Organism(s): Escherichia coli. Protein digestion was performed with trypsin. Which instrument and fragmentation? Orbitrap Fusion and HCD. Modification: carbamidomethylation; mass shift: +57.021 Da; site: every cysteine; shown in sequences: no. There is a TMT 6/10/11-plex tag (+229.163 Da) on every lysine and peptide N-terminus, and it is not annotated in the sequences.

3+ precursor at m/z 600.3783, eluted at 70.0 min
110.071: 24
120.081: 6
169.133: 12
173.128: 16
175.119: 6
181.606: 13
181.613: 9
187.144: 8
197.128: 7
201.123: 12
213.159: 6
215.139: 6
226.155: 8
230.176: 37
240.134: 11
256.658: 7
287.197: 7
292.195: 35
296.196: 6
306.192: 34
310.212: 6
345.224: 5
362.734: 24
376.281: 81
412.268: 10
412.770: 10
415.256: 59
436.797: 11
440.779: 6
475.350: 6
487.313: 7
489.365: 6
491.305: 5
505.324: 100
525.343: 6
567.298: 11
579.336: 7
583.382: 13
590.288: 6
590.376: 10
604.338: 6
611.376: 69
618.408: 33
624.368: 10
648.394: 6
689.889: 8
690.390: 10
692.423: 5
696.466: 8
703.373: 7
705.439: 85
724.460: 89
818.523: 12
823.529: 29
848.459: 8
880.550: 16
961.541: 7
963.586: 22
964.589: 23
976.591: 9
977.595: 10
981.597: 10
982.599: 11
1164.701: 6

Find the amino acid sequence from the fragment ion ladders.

Precursor m/z 600.3783 at 3+ works out to 1798.113 Da neutral mass.

y ladder, starting at 19.018 for water plus a proton, read from the C-terminus:
y1 376.281: +357.263 = K(+229.16)
y2 505.324: +129.043 = E
y3 618.408: +113.084 = L/I
y4 705.439: +87.031 = S
y5 818.523: +113.084 = L/I
y7 976.591: +158.068 = possibly A + S, or G + T
The last y ion falls 822.53 short of MH+, which corresponds to a stretch that the mass alone does not identify

The b series is read from the N-terminus and starts from a proton (1.007):
b1 287.197: +286.190 = G with the terminal +229.16
b2 415.256: +128.059 = Q
b4 611.376: +196.120 = possibly P + V
b5 724.460: +113.084 = L/I
b6 823.529: +99.069 = V
b7 880.550: +57.021 = G
b8 981.597: +101.047 = T

Partial sequence: GQ<gap 196.120>LVGTLSLEK. L is written for L/I.

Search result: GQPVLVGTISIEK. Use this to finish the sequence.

PV weighs 196.121, for the gap of 196.120.
Calculated mass 1798.097 Da; observed 1798.113 Da.

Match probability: 0.99
Ions assigned: {"internal-PV-CO": 169.13, "internal-IS-CO": 173.13, "internal-TI-CO": 187.14, "internal-PV": 197.13, "internal-IS": 201.12, "internal-VL": 213.16, "internal-TI": 215.14, "b1": 287.20, "internal-PVL": 310.21, "y1": 376.28, "b2": 415.26, "y2-H2O": 487.31, "y2": 505.32, "a4": 583.38, "b4": 611.38, "y3": 618.41, "a5": 696.47, "y4": 705.44, "b5": 724.46, "y5": 818.52, "b6": 823.53, "b7": 880.55, "b8-H2O": 963.59, "b8-H2O M+1": 964.59, "y7": 976.59, "y7 M+1": 977.60, "b8": 981.60, "b8 M+1": 982.60, "b10-NH3": 1164.70}